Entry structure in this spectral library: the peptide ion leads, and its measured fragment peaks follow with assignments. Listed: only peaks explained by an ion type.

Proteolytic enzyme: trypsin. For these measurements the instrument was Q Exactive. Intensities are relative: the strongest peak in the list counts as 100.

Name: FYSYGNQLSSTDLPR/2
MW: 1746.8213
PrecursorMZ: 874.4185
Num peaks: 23
120.081 70 F immonium
136.076 100 Y immonium
175.119 23 y1
223.108 24 YS-CO internal
243.109 4 NQ internal
251.103 8 YS internal
255.145 20 y2-NH3
272.172 35 y2
283.144 67 a2
311.138 18 b2
335.135 6 YGN internal
380.159 12 b3-H2O
385.256 63 y3
398.169 5 b3
601.320 6 y5
688.354 9 y6
775.394 64 y7
888.474 41 y8
1016.537 8 y9
1130.575 9 y10
1187.596 40 y11
1350.659 21 y12
1437.701 11 y13
Reliability: high, 99%

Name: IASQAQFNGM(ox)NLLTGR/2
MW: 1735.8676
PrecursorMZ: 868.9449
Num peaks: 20
101.071 52 Q immonium
120.081 38 F immonium
157.134 25 a2
175.119 44 y1
185.129 71 b2
232.141 44 y2
269.123 17 ASQ-H2O internal
287.134 53 ASQ internal
328.164 12 QAQ internal
333.188 62 y3
358.171 29 ASQA internal
446.272 43 y4
471.255 13 b5
673.399 14 y6
813.458 42 y8-CH4SO
877.458 15 y8
927.495 66 y9-CH4SO
1074.574 100 y10-CH4SO
1138.563 58 y10
1202.632 28 y11-CH4SO
Reliability: high, 99%

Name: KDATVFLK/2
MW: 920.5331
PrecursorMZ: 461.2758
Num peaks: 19
101.108 4 a1
120.082 38 F immonium
129.103 100 y1-H2O
130.087 41 y1-NH3
147.113 40 y1
226.119 7 b2-H2O
227.102 4 b2-NH3
244.129 8 b2
260.197 14 y2
270.109 16 DAT-H2O internal
288.120 12 DAT internal
348.193 3 TVF internal
387.189 10 DATV internal
407.267 15 y3
497.271 3 b5-H2O
515.282 6 b5
644.342 3 b6-H2O
678.422 4 y6
793.443 16 y7
Reliability: high, 99%

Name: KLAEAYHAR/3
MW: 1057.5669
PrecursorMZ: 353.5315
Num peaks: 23
102.056 26 E immonium
110.072 96 H immonium
136.076 72 Y immonium
157.134 29 LA-CO internal
173.092 40 AE-CO internal
175.119 49 y1
185.129 26 LA internal
201.088 36 AE internal
209.104 11 HA internal
225.160 6 b2-NH3
229.130 6 y2-NH3
246.156 41 y2
272.124 12 AEA internal
301.129 6 YH internal
364.678 15 y6-H2O(2+)
366.188 13 y3-NH3
372.167 6 AYH internal
383.216 100 y3
546.281 35 y4
617.317 96 y5
729.341 6 y6-NH3
746.362 46 y6
817.403 30 y7
Reliability: high, 99%